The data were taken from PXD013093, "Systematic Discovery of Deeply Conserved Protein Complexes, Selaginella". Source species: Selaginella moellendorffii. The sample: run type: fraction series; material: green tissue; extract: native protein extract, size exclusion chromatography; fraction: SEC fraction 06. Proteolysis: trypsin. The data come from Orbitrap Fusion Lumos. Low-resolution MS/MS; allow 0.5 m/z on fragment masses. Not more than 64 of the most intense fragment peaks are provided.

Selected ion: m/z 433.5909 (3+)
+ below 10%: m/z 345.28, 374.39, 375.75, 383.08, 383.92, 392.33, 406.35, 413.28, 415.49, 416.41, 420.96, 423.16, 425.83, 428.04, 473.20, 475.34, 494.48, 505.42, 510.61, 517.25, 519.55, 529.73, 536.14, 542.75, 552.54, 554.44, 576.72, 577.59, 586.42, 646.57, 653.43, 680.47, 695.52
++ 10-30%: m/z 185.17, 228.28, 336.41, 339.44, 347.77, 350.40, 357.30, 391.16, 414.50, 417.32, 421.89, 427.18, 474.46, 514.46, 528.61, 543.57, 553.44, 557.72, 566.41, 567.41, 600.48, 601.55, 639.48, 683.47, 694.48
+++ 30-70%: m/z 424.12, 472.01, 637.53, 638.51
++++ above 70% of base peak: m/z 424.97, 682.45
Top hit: GKRPLFGADLPK (99%)
PTMs: none; Elemental formula: C60H99N17O15; Calculated mass: 1297.7507 Da; Mass error: +0.2 ppm; Bonds covered: 6 of 11; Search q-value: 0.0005; Measured neutral mass: 1297.751 Da
Ions assigned: b9++ at 472.01; y6+ at 600.48; b10++ at 528.61; b6++ at 350.40; y10++ at 557.72; b8++ at 414.50; y3+ at 357.30; y6+ M+1 at 601.55; b5+ at 552.54; y7++ at 374.39